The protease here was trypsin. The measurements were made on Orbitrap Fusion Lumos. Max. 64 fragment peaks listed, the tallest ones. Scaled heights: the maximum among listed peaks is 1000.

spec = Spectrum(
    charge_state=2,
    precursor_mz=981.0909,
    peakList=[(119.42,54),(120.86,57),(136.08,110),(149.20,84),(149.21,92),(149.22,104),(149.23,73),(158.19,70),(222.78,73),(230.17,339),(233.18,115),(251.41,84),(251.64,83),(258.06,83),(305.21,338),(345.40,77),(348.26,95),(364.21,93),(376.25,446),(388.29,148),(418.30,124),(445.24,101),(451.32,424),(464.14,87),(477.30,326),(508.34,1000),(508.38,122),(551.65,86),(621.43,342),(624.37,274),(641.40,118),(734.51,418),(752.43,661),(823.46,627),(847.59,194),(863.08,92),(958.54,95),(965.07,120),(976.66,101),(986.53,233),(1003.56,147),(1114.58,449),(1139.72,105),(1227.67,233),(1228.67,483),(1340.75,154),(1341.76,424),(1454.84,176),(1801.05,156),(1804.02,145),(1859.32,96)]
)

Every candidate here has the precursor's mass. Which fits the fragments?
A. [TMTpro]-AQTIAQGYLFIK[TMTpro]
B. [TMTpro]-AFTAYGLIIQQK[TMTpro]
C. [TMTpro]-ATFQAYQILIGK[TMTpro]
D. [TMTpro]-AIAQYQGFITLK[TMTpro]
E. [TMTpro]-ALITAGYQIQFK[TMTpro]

Candidate C. Matches (b and y ions) = 2 for A, 3 for B, 14 for C, 2 for D and 2 for E.

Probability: 99%
Annotated peaks:
immonium Y: 136.08
tag ion: 305.21
a1: 348.26
b1: 376.25
y1: 451.32
b2: 477.30
y2: 508.34
y3: 621.43
b3: 624.37
y4: 734.51
b4: 752.43
b5: 823.46
y5: 847.59
a6: 958.54
b6: 986.53
b7: 1114.58
b8: 1227.67
b9: 1340.75